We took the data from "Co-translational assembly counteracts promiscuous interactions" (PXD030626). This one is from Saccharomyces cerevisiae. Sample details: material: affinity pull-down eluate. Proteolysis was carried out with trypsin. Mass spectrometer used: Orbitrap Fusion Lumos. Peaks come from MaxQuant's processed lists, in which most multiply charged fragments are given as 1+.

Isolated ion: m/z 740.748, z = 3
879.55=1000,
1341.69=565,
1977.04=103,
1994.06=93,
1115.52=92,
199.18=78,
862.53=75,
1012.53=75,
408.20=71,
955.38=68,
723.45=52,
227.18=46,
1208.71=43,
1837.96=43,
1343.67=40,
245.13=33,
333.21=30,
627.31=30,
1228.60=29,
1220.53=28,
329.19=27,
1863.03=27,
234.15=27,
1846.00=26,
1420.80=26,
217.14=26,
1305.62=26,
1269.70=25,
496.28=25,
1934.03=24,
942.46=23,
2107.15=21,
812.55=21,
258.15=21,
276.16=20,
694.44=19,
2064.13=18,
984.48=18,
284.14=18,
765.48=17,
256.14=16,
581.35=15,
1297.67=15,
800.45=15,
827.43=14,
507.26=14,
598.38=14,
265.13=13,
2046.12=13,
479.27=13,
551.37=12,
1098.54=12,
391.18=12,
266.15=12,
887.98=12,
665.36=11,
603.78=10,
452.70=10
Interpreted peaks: {"329.19": "y3 +PGR", "598.38": "y5 +LR", "879.55": "y8 +PAL", "1208.71": "y11 +TLD", "1420.80": "y13 +PD", "1863.03": "y17", "1994.06": "y18 +M", "665.36": "y18^3+", "2107.15": "y19 +I", "227.18": "b2 +II", "800.45": "b7", "1012.53": "b9 +PD", "1341.69": "b12 +TLD", "2046.12": "b19", "581.35": "y5-NH3", "694.44": "y6-NH3", "765.48": "y7-NH3", "862.53": "y8-NH3", "887.98": "y16-NH3^2+", "1846.00": "y17-NH3", "1977.04": "y18-NH3", "199.18": "a2", "217.14": "int IM-CO", "245.13": "int IM", "551.37": "int PALLR"}
Peptide matches: {"IIMATNRPDTLDPALLRPGR": "highly likely, 90%"}
Elemental formula: C96H166N30O28S; Bond coverage: 9 of 19; Source protein: 26S proteasome subunit RPT4 (RPT4, P53549); Taxon: Saccharomyces cerevisiae; Residues the ladder does not order: A4-R7, P8-D9, T10-D12, P13-L15, L16-R17, P18-G19